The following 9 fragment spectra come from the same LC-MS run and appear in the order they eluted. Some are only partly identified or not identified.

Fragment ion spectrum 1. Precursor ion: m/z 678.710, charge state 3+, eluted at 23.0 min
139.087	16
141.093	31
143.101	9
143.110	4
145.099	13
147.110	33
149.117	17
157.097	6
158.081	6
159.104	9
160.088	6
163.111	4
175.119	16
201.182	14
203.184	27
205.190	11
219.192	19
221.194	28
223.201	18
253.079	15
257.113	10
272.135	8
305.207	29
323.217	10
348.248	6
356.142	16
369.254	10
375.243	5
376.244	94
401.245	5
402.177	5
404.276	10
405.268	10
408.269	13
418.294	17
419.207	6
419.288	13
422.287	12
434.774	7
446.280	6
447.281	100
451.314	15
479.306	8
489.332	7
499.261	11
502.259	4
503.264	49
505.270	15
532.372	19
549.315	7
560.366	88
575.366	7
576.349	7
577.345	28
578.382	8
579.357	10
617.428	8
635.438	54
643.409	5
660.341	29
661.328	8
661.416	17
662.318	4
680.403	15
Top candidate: unknown
Measured neutral mass: 2033.108 Da

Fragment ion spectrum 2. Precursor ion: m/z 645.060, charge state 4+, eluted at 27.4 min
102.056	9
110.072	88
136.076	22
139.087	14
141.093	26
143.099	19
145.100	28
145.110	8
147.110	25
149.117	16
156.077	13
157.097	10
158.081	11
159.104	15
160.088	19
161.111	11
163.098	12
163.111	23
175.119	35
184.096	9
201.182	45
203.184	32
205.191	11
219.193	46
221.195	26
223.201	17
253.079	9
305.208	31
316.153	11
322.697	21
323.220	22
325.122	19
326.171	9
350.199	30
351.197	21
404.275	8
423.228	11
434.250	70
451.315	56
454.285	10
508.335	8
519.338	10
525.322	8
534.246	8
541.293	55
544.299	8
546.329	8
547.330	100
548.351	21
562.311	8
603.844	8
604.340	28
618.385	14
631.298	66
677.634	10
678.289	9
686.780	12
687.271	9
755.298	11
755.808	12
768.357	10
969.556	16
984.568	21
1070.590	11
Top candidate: (itraq8)-ELPPVEVHSC(cam)DQNHPC(cam)QAR - 99%
Elemental formula: C100[13C]7H169N34[15N]O35S2; Share of listed intensity explained: 33%; Measured neutral mass: 2576.211 Da; Order taken from the database: P3-E6, S9-N13, C16-A18
Identified fragments:
102.056	9	imm. E
110.072	88	imm. H
136.076	22	?
139.087	14	?
141.093	26	?
143.099	19	?
145.100	28	?
145.110	8	?
147.110	25	?
149.117	16	?
156.077	13	?
157.097	10	?
158.081	11	?
159.104	15	?
160.088	19	?
161.111	11	?
163.098	12	?
163.111	23	?
175.119	35	y1
184.096	9	?
201.182	45	?
203.184	32	?
205.191	11	?
219.193	46	?
221.195	26	?
223.201	17	?
253.079	9	?
305.208	31	?
316.153	11	y5(2+)
322.697	21	?
323.220	22	?
325.122	19	?
326.171	9	int. PVE
350.199	30	?
351.197	21	?
404.275	8	?
423.228	11	?
434.250	70	b1
451.315	56	?
454.285	10	?
508.335	8	?
519.338	10	a2
525.322	8	?
534.246	8	y4
541.293	55	?
544.299	8	?
546.329	8	?
547.330	100	b2
548.351	21	?
562.311	8	?
603.844	8	?
604.340	28	?
618.385	14	?
631.298	66	y5
677.634	10	y17(3+)
678.289	9	?
686.780	12	y11(2+)
687.271	9	?
755.298	11	y12(2+)
755.808	12	?
768.357	10	y6
969.556	16	b6
984.568	21	?
1070.590	11	?

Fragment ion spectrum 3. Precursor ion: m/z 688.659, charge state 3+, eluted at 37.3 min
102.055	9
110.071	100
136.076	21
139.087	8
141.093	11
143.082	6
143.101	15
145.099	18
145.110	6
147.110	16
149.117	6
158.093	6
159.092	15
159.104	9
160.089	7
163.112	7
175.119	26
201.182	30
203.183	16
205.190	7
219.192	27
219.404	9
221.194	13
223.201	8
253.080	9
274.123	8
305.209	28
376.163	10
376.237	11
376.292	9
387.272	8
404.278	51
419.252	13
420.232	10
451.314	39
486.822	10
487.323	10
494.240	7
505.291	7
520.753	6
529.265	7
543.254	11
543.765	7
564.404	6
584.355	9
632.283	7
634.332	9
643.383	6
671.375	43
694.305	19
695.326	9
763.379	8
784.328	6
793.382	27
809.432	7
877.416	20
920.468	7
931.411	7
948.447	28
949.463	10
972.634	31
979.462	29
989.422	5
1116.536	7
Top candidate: (itraq8)-AEEENAHWVAETW(diox)R - 90%
Elemental formula: C83[13C]7H130N25[15N]O30; Share of listed intensity explained: 35%; Measured neutral mass: 2062.955 Da; Order taken from the database: A1-E2, A10-E11, T12-W13
Identified fragments:
102.055	9	imm. E
110.071	100	imm. H
136.076	21	?
139.087	8	?
141.093	11	?
143.082	6	?
143.101	15	?
145.099	18	?
145.110	6	?
147.110	16	?
149.117	6	?
158.093	6	y1-17
159.092	15	imm. W
159.104	9	?
160.089	7	?
163.112	7	?
175.119	26	y1
201.182	30	?
203.183	16	?
205.190	7	?
219.192	27	?
219.404	9	?
221.194	13	?
223.201	8	?
253.080	9	?
274.123	8	?
305.209	28	?
376.163	10	y2-17
376.237	11	?
376.292	9	?
387.272	8	?
404.278	51	?
419.252	13	?
420.232	10	?
451.314	39	?
486.822	10	?
487.323	10	?
494.240	7	y3
505.291	7	b2
520.753	6	?
529.265	7	?
543.254	11	b7(2+)
543.765	7	?
564.404	6	?
584.355	9	?
632.283	7	?
634.332	9	b3
643.383	6	?
671.375	43	?
694.305	19	y5
695.326	9	?
763.379	8	b4
784.328	6	?
793.382	27	y6
809.432	7	?
877.416	20	b5
920.468	7	?
931.411	7	?
948.447	28	b6
949.463	10	?
972.634	31	?
979.462	29	y7
989.422	5	?
1116.536	7	y8

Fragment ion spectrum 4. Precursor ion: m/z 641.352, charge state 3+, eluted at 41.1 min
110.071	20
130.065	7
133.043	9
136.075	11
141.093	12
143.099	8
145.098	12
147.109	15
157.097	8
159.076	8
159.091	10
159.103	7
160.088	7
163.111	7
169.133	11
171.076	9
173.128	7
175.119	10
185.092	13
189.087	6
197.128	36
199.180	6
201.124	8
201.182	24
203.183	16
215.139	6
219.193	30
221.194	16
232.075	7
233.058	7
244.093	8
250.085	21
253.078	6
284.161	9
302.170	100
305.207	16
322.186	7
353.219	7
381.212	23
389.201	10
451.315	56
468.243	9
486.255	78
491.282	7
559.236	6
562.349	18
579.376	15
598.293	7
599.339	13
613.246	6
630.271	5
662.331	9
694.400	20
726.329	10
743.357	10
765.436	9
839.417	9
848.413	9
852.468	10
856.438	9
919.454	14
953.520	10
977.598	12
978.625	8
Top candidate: LSDENLALITSADQK(itraq8) - 98%
Elemental formula: C75[13C]7H140N21[15N]O30; Share of listed intensity explained: 33%; Measured neutral mass: 1921.034 Da; Order taken from the database: L1-S2, D3-N5, L6-A7
Identified fragments:
110.071	20	?
130.065	7	?
133.043	9	?
136.075	11	?
141.093	12	?
143.099	8	?
145.098	12	?
147.109	15	?
157.097	8	?
159.076	8	?
159.091	10	?
159.103	7	?
160.088	7	?
163.111	7	?
169.133	11	?
171.076	9	?
173.128	7	a2
175.119	10	?
185.092	13	?
189.087	6	?
197.128	36	?
199.180	6	?
201.124	8	b2
201.182	24	?
203.183	16	?
215.139	6	?
219.193	30	?
221.194	16	?
232.075	7	?
233.058	7	?
244.093	8	?
250.085	21	?
253.078	6	?
284.161	9	int. ITS-18
302.170	100	int. ITS
305.207	16	?
322.186	7	?
353.219	7	?
381.212	23	?
389.201	10	?
451.315	56	y1
468.243	9	?
486.255	78	?
491.282	7	?
559.236	6	b5
562.349	18	y2-17
579.376	15	y2
598.293	7	?
599.339	13	?
613.246	6	?
630.271	5	?
662.331	9	?
694.400	20	y3
726.329	10	b7-17
743.357	10	b7
765.436	9	y4
839.417	9	b8-17
848.413	9	?
852.468	10	y5
856.438	9	b8
919.454	14	?
953.520	10	y6
977.598	12	?
978.625	8	?

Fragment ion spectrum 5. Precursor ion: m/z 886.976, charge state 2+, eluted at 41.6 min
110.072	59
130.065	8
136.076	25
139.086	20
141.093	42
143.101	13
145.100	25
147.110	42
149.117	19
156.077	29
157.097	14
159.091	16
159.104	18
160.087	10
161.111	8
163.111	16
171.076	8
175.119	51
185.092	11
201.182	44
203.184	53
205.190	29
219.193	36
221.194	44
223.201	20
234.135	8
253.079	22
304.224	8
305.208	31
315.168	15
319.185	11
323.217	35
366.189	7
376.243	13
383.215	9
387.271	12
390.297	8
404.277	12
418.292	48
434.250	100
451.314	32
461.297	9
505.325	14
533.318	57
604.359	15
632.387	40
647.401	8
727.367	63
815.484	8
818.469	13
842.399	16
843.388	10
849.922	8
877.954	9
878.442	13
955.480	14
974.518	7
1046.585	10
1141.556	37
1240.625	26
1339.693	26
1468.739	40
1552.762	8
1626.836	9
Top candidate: (itraq8)-EVVWIDC(pam)GIHAR - 70%
Measured neutral mass: 1771.937 Da
Identified fragments:
110.072	59	imm. H
130.065	8	?
136.076	25	?
139.086	20	?
141.093	42	?
143.101	13	?
145.100	25	?
147.110	42	?
149.117	19	?
156.077	29	?
157.097	14	?
159.091	16	imm. W
159.104	18	?
160.087	10	?
161.111	8	?
163.111	16	?
171.076	8	?
175.119	51	y1
185.092	11	?
201.182	44	?
203.184	53	?
205.190	29	?
219.193	36	?
221.194	44	?
223.201	20	?
234.135	8	?
253.079	22	?
304.224	8	?
305.208	31	?
315.168	15	?
319.185	11	?
323.217	35	?
366.189	7	y3-17
376.243	13	?
383.215	9	y3
387.271	12	?
390.297	8	?
404.277	12	?
418.292	48	?
434.250	100	b1
451.314	32	?
461.297	9	?
505.325	14	a2
533.318	57	b2
604.359	15	?
632.387	40	b3
647.401	8	?
727.367	63	y6
815.484	8	?
818.469	13	b4
842.399	16	y7
843.388	10	?
849.922	8	?
877.954	9	?
878.442	13	?
955.480	14	y8
974.518	7	?
1046.585	10	b6
1141.556	37	y9
1240.625	26	y10
1339.693	26	y11
1468.739	40	?
1552.762	8	?
1626.836	9	?

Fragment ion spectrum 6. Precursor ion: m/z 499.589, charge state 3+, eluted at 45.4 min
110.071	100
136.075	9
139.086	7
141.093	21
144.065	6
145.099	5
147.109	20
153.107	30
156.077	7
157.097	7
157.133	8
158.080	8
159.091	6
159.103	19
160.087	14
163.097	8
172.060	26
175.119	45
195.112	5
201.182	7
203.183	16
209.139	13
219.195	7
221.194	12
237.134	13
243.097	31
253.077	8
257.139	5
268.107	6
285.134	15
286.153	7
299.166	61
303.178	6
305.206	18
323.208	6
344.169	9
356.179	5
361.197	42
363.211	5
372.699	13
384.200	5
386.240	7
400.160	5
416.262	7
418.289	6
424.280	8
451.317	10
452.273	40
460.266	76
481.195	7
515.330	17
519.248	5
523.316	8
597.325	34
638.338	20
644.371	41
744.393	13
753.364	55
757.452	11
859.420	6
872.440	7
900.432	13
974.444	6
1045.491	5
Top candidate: (itraq8)-FADDFHVWR - 99%
Elemental formula: C64[13C]7H97N18[15N]O17; Share of listed intensity explained: 59%; Measured neutral mass: 1495.745 Da; Order taken from the database: none
Identified fragments:
110.071	100	imm. H
136.075	9	?
139.086	7	?
141.093	21	?
144.065	6	?
145.099	5	?
147.109	20	?
153.107	30	?
156.077	7	?
157.097	7	?
157.133	8	?
158.080	8	?
159.091	6	imm. W
159.103	19	?
160.087	14	?
163.097	8	?
172.060	26	?
175.119	45	y1
195.112	5	?
201.182	7	?
203.183	16	?
209.139	13	int. HV-28
219.195	7	?
221.194	12	?
237.134	13	int. HV
243.097	31	?
253.077	8	?
257.139	5	int. FH-28
268.107	6	?
285.134	15	int. FH
286.153	7	int. VW
299.166	61	y4(2+)
303.178	6	?
305.206	18	?
323.208	6	?
344.169	9	y2-17
356.179	5	?
361.197	42	y2
363.211	5	?
372.699	13	y5(2+)
384.200	5	int. FHV
386.240	7	?
400.160	5	int. DFH
416.262	7	?
418.289	6	?
424.280	8	a1
451.317	10	?
452.273	40	b1
460.266	76	y3
481.195	7	?
515.330	17	?
519.248	5	b6(2+)
523.316	8	b2
597.325	34	y4
638.338	20	b3
644.371	41	?
744.393	13	y5
753.364	55	b4
757.452	11	?
859.420	6	y6
872.440	7	a5
900.432	13	b5
974.444	6	y7
1045.491	5	y8

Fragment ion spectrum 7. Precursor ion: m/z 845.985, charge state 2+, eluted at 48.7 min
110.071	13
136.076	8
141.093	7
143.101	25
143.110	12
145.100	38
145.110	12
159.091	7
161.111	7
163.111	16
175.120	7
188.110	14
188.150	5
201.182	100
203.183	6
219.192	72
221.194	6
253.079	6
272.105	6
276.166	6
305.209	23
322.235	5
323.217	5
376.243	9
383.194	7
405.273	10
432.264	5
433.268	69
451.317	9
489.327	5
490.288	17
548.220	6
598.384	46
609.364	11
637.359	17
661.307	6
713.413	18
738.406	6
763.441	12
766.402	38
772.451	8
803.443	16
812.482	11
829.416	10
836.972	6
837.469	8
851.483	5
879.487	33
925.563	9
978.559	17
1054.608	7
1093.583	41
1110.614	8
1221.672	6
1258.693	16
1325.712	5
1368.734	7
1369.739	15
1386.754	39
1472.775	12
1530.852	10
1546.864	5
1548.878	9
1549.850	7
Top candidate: (itraq8)-QGFELVDK(itraq8)F - 99%
Elemental formula: C65[13C]14H123N17[15N]2O21; Share of listed intensity explained: 41%; Measured neutral mass: 1689.955 Da; Order taken from the database: none
Identified fragments:
110.071	13	?
136.076	8	?
141.093	7	?
143.101	25	?
143.110	12	?
145.100	38	?
145.110	12	?
159.091	7	?
161.111	7	?
163.111	16	?
175.120	7	?
188.110	14	?
188.150	5	?
201.182	100	?
203.183	6	?
219.192	72	?
221.194	6	?
253.079	6	?
272.105	6	?
276.166	6	?
305.209	23	tag ion
322.235	5	?
323.217	5	?
376.243	9	?
383.194	7	?
405.273	10	a1
432.264	5	?
433.268	69	b1
451.317	9	?
489.327	5	?
490.288	17	b2
548.220	6	?
598.384	46	y2
609.364	11	a3
637.359	17	b3
661.307	6	?
713.413	18	y3
738.406	6	a4
763.441	12	b8(2+)
766.402	38	b4
772.451	8	?
803.443	16	?
812.482	11	y4
829.416	10	?
836.972	6	parent-18(2+)
837.469	8	parent-17(2+)
851.483	5	?
879.487	33	b5
925.563	9	y5
978.559	17	b6
1054.608	7	y6
1093.583	41	b7
1110.614	8	?
1221.672	6	?
1258.693	16	y8
1325.712	5	?
1368.734	7	?
1369.739	15	?
1386.754	39	?
1472.775	12	?
1530.852	10	?
1546.864	5	?
1548.878	9	?
1549.850	7	?

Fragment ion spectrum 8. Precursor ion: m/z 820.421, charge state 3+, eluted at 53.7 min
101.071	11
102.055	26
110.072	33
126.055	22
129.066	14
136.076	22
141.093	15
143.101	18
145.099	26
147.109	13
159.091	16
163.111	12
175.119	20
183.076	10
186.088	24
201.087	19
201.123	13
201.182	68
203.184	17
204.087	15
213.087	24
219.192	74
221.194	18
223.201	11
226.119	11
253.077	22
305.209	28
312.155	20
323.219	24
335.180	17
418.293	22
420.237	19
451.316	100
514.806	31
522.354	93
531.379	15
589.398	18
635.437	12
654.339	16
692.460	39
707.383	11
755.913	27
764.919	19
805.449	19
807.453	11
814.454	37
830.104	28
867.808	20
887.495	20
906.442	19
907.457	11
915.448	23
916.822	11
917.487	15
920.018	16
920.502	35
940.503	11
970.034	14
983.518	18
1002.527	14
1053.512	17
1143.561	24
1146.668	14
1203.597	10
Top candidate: (itraq8)-DFSFNIDISNN(deam)GGEALATIR - 80%
Measured neutral mass: 2458.241 Da
Identified fragments:
101.071	11	?
102.055	26	imm. E
110.072	33	?
126.055	22	?
129.066	14	?
136.076	22	?
141.093	15	?
143.101	18	?
145.099	26	?
147.109	13	?
159.091	16	?
163.111	12	?
175.119	20	y1
183.076	10	?
186.088	24	?
201.087	19	?
201.123	13	?
201.182	68	?
203.184	17	?
204.087	15	?
213.087	24	?
219.192	74	?
221.194	18	?
223.201	11	?
226.119	11	?
253.077	22	?
305.209	28	?
312.155	20	?
323.219	24	?
335.180	17	?
418.293	22	?
420.237	19	b1
451.316	100	?
514.806	31	?
522.354	93	?
531.379	15	?
589.398	18	?
635.437	12	?
654.339	16	b3
692.460	39	?
707.383	11	?
755.913	27	?
764.919	19	?
805.449	19	?
807.453	11	?
814.454	37	?
830.104	28	?
867.808	20	?
887.495	20	y9
906.442	19	?
907.457	11	?
915.448	23	b5
916.822	11	?
917.487	15	?
920.018	16	?
920.502	35	?
940.503	11	?
970.034	14	?
983.518	18	?
1002.527	14	y10
1053.512	17	?
1143.561	24	b7
1146.668	14	?
1203.597	10	y12

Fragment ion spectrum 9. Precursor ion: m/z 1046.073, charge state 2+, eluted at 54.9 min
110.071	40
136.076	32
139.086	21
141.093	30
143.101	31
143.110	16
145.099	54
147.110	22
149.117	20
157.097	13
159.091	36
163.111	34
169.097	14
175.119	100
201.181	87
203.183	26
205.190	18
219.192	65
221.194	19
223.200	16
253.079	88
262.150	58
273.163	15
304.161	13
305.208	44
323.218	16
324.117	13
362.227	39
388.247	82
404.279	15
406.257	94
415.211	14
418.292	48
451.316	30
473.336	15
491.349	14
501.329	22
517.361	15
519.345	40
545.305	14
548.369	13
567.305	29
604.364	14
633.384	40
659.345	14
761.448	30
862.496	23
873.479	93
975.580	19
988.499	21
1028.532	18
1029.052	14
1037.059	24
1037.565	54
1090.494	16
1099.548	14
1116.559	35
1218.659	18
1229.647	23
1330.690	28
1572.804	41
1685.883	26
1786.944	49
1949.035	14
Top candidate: (itraq8)-TINQTIQN(deam)TLNQLER - 99%
Elemental formula: C81[13C]7H151N26[15N]O31; Share of listed intensity explained: 39%; Measured neutral mass: 2090.131 Da; Order taken from the database: T9-L10, Q12-L13
Identified fragments:
110.071	40	?
136.076	32	?
139.086	21	?
141.093	30	?
143.101	31	?
143.110	16	?
145.099	54	?
147.110	22	?
149.117	20	?
157.097	13	?
159.091	36	?
163.111	34	?
169.097	14	?
175.119	100	y1
201.181	87	?
203.183	26	?
205.190	18	?
219.192	65	?
221.194	19	?
223.200	16	?
253.079	88	?
262.150	58	?
273.163	15	?
304.161	13	y2
305.208	44	?
323.218	16	?
324.117	13	?
362.227	39	?
388.247	82	?
404.279	15	?
406.257	94	b1
415.211	14	?
418.292	48	?
451.316	30	?
473.336	15	?
491.349	14	a2
501.329	22	b2-18
517.361	15	?
519.345	40	b2
545.305	14	y4
548.369	13	?
567.305	29	?
604.364	14	?
633.384	40	b3
659.345	14	y5
761.448	30	b4
862.496	23	b5
873.479	93	y7
975.580	19	b6
988.499	21	y8
1028.532	18	?
1029.052	14	?
1037.059	24	parent-18(2+)
1037.565	54	parent-17(2+)
1090.494	16	?
1099.548	14	y9-17
1116.559	35	y9
1218.659	18	b8
1229.647	23	y10
1330.690	28	y11
1572.804	41	y13
1685.883	26	y14
1786.944	49	?
1949.035	14	?

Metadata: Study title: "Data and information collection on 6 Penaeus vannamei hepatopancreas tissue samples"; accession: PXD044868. The sample material stems from Penaeus vannamei. The proteins were cleaved with trypsin. Instrument = Q Exactive HF.